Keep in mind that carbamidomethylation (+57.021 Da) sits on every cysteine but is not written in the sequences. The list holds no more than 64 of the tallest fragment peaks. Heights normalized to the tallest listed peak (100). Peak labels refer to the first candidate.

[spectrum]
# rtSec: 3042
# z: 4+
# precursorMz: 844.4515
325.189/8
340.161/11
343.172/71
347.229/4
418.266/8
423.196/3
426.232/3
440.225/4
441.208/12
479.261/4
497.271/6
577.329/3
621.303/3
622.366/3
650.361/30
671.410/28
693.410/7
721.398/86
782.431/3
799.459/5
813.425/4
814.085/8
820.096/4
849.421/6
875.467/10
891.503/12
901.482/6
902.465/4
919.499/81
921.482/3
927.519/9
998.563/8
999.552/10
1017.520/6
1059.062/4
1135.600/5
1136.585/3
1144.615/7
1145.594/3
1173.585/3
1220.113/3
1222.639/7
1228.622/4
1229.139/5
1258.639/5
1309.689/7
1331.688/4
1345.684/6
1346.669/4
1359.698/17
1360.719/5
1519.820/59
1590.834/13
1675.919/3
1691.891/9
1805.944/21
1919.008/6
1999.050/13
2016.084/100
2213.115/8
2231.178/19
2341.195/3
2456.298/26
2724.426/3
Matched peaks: {"y20": 2016.084, "b7": 721.398, "b9": 919.499, "b3": 343.172, "y15": 1519.820, "b6": 650.361, "y7": 671.410, "y24": 2456.298, "y18": 1805.944, "y22": 2231.178, "b13": 1359.698, "y20-NH3": 1999.050, "y16": 1590.834, "a9": 891.503, "int. TPQN": 441.208, "int. PQN": 340.161, "y20-H2O 2+": 999.552, "y17": 1691.891, "y9": 927.519, "int. PLN": 325.189, "y10": 998.563, "y4": 418.266, "b11": 1144.615, "y12": 1222.639, "y13": 1309.689, "y19": 1919.008, "b9-H2O": 901.482, "int. PLNTA": 497.271, "y11": 1135.600, "b12": 1258.639, "y8": 799.459, "b4": 440.225, "y3": 347.229, "y21 2+": 1059.062, "b9-NH3": 902.465, "y8-NH3": 782.431, "int. PPIAPT": 577.329, "b4-NH3": 423.196, "a6": 622.366, "y23-H2O": 2341.195, "y24-NH3 2+": 1220.113, "int. NTPL": 426.232}
Candidate peptides:
  RADPPIAPTPQNTPLNTAPISSHAQQPGVASIK	99%
Mods: none
Formula: C147H240N44O47
Mass error: +0.8 ppm
Intensity explained: 88%
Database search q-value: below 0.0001
Source protein: Nucleosome assembly protein (SMACR_04506, A0A8S9A309)
Protein's organism: Sordaria macrospora
Precursor neutral mass: 3373.777 Da
Order taken from the database: R1-D3, P5-I6, P8-T9, P10-Q11, P19-I20, P27-V29, S31-K33

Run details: Source organism: Sordaria macrospora. Experimental condition: strain: R19027 (wild type); genotype: wild type; genome: PRJNA391581; material: mycelium; time: 7 days; medium: BMM liquid medium; method: trypsin digestion, pH 8. Proteolysis was carried out with trypsin.